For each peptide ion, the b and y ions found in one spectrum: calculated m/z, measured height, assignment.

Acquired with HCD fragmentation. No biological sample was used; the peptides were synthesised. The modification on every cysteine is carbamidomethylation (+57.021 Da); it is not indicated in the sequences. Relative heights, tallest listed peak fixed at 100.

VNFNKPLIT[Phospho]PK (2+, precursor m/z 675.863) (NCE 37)
(147.113,31) = y1
(214.119,92) = b2
(244.166,100) = y2
(361.187,14) = b3
(425.180,8) = y3
(475.230,9) = b4
(748.400,66) = y6
(876.495,8) = y7

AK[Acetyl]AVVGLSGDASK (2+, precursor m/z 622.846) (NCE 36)
(147.113,5) = y1
(234.145,12) = y2
(242.150,100) = b2
(305.182,18) = y3
(313.187,90) = b3
(341.218,18) = b7²⁺
(412.255,13) = b4
(420.209,8) = y4
(477.230,20) = y5
(511.324,2) = b5
(564.262,36) = y6
(677.346,11) = y7
(734.368,67) = y8
(833.436,56) = y9
(932.505,29) = y10
(1003.542,44) = y11

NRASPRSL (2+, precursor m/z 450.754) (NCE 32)
(132.102,22) = y1
(219.134,40) = y2
(271.151,34) = b2
(341.691,94) = b6²⁺
(342.188,42) = b3
(385.207,33) = b7²⁺
(429.220,100) = b4
(472.288,39) = y4
(559.320,46) = y5
(630.357,97) = y6

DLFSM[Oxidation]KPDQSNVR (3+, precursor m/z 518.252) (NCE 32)
(175.119,5) = y1
(229.118,21) = b2
(274.187,2) = y2
(376.187,2) = b3
(388.230,2) = y3
(408.204,4) = y7²⁺
(472.251,21) = y8²⁺
(475.262,7) = y4
(545.769,15) = y9²⁺
(589.285,48) = y10²⁺
(603.321,16) = y5
(662.819,50) = y11²⁺
(718.348,5) = y6
(815.401,100) = y7
(943.496,10) = y8

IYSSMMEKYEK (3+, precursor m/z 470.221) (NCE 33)
(147.113,100) = y1
(276.155,12) = y2
(277.155,13) = b2
(284.160,4) = y4²⁺
(414.202,10) = y6²⁺
(439.219,29) = y3
(479.722,28) = y7²⁺
(523.238,30) = y8²⁺
(566.754,51) = y9²⁺
(567.254,17) = b9²⁺
(567.314,26) = y4
(648.286,20) = y10²⁺
(696.356,33) = y5
(827.397,58) = y6
(958.437,26) = y7
(1045.469,25) = y8
(1132.501,17) = y9
(1133.501,7) = b9

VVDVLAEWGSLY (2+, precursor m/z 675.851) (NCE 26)
(182.081,100) = y1
(199.144,24) = b2
(295.165,45) = y2
(314.171,35) = b3
(382.197,9) = y3
(413.239,36) = b4
(439.219,11) = y4
(526.324,33) = b5
(597.361,36) = b6
(625.298,73) = y5
(726.403,56) = b7
(754.341,26) = y6
(825.378,18) = y7
(912.483,28) = b8
(938.462,8) = y8
(969.504,21) = b9
(1056.536,33) = b10
(1169.620,13) = b11

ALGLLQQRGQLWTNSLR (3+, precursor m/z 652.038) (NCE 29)
(175.119,9) = y1
(185.128,19) = b2
(242.150,27) = b3
(355.234,10) = b4
(468.318,2) = b5
(489.278,5) = y4
(533.312,2) = b10²⁺
(590.326,17) = y5
(615.839,5) = y10²⁺
(679.868,19) = y11²⁺
(743.897,46) = y12²⁺
(776.405,15) = y6
(800.439,68) = y13²⁺
(856.981,10) = y14²⁺
(885.492,100) = y15²⁺
(889.489,3) = y7
(890.497,3) = b16²⁺
(942.034,2) = y16²⁺
(1065.616,2) = b10
(1074.569,3) = y9
(1178.700,2) = b11

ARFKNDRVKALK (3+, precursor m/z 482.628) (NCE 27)
(147.113,22) = y1
(260.197,4) = y2
(331.234,2) = y3
(357.753,8) = y6²⁺
(444.744,4) = b7²⁺
(558.325,12) = b9²⁺
(593.844,26) = b10²⁺
(609.870,7) = y10²⁺
(650.386,100) = b11²⁺
(732.379,8) = b6

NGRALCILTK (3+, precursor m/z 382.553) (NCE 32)
(147.113,67) = y1
(181.126,2) = y3²⁺
(237.668,2) = y4²⁺
(248.160,100) = y2
(317.683,3) = y5²⁺
(328.173,9) = b3
(361.245,71) = y3
(399.210,11) = b4
(474.329,34) = y4
(500.274,1) = b9²⁺
(512.294,23) = b5
(516.305,12) = y9²⁺
(634.359,17) = y5
(672.325,11) = b6
(785.409,4) = b7

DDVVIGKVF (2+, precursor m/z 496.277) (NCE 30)
(166.086,34) = y1
(231.061,53) = b2
(265.155,9) = y2
(330.130,100) = b3
(331.715,1) = y6²⁺
(393.250,10) = y3
(429.198,28) = b4
(450.271,45) = y4
(542.282,5) = b5
(563.355,59) = y5
(599.304,2) = b6
(662.424,40) = y6
(727.398,1) = b7
(761.492,5) = y7
(826.467,7) = b8